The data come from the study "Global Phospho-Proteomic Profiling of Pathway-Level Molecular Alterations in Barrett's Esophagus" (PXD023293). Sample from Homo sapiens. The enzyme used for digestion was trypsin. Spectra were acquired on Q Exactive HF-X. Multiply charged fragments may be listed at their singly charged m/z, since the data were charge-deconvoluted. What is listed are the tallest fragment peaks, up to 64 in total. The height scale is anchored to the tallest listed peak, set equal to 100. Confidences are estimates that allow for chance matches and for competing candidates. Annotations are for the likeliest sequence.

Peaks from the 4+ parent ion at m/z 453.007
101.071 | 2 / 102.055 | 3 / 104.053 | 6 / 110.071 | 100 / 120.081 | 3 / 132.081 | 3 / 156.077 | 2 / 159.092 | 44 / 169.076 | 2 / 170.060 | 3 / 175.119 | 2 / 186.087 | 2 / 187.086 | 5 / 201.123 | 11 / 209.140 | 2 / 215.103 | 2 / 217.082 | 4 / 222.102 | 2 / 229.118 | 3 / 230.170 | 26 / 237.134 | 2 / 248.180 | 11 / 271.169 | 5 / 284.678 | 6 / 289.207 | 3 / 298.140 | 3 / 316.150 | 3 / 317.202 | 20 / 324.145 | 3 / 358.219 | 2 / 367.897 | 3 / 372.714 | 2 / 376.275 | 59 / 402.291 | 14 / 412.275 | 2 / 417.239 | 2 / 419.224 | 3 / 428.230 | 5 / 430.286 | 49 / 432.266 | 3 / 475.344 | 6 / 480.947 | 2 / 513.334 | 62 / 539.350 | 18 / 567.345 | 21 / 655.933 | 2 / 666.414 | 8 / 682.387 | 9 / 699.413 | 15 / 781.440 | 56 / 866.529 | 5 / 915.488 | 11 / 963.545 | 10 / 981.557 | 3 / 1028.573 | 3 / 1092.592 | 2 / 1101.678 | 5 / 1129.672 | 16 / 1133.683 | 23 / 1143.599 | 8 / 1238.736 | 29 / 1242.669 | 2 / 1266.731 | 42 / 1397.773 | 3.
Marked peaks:
376.275 → y1 +K(tmt)
513.334 → y2 +H
699.413 → y3 +W
915.488 → y5 +SE
1028.573 → y6 +I
1143.599 → y7 +D
1242.669 → y8 +V
317.202 → b1 +(tmt)-S
430.286 → b2 +L
567.345 → b3 +H
666.414 → b4 +V
781.440 → b5 +D
981.557 → b7 +IS
682.387 → y3-NH3
412.275 → b2-H2O
963.545 → b7-H2O
1092.592 → b8-H2O
289.207 → a1
402.291 → a2
539.350 → a3
201.123 → internal-IS
209.140 → internal-HV-CO
215.103 → internal-VD
217.082 → internal-SE
229.118 → internal-DI
237.134 → internal-HV
298.140 → internal-DIS-H2O
316.150 → internal-DIS
324.145 → internal-WH
102.055 → immonium E
110.071 → immonium H
159.092 → immonium W
230.170 → intact tag
Sequence: (tmt)-SLHVDISEWHK(tmt) - 99%
Mods: a TMT 6/10/11-plex tag on the N-terminus and a TMT 6/10/11-plex tag on K11
Monoisotopic mass: 1807.9987 Da
Intensity explained: 74%
Bonds covered: 10 of 10
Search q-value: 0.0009
Taxon: Homo sapiens
Measured neutral mass: 1807.999 Da
Specificity: one end was not made by the enzyme
Residues whose order the peaks leave open: none